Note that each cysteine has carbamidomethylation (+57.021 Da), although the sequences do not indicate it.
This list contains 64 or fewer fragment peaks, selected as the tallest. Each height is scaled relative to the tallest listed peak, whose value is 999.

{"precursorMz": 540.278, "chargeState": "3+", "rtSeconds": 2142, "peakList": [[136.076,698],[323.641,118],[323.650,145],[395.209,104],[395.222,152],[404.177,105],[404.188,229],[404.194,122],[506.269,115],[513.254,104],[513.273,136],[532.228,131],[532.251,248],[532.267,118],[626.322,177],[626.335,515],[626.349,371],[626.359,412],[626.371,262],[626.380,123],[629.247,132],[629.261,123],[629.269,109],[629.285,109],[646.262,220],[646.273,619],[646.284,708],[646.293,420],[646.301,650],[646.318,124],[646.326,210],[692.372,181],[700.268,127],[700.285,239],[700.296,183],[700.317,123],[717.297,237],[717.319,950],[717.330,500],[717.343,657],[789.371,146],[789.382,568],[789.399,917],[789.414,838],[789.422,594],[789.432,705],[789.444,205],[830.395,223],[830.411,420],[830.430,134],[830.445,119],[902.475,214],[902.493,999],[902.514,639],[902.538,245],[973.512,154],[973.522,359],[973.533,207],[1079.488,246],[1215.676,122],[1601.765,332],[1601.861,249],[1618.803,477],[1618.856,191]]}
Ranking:
1) IPAGSTVYLANQDNR | 90%
Modifications: none
Formula: C69H111N21O24
Explained intensity: 26%
Bond coverage: 6 of 14
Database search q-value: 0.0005
Neutral mass: 1617.812 Da
Labelled peaks: 136.076 -> imm(Y), 323.650 -> y5 2+, 404.188 -> y3, 532.251 -> y4, 626.349 -> b7, 629.261 -> y5-NH3, 646.293 -> y5, 700.296 -> y6-NH3, 717.330 -> y6, 789.414 -> b8, 830.411 -> y7, 902.493 -> b9, 973.533 -> b10

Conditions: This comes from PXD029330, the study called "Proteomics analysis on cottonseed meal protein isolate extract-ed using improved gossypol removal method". The analysed material came from Gossypium hirsutum. Conditions of this sample: material: cottonseed meal protein isolate; treatment: gossypol removal (phosphoric acid in ethanol). The protein sample was treated with trypsin for digestion. Source instrument: TripleTOF 6600.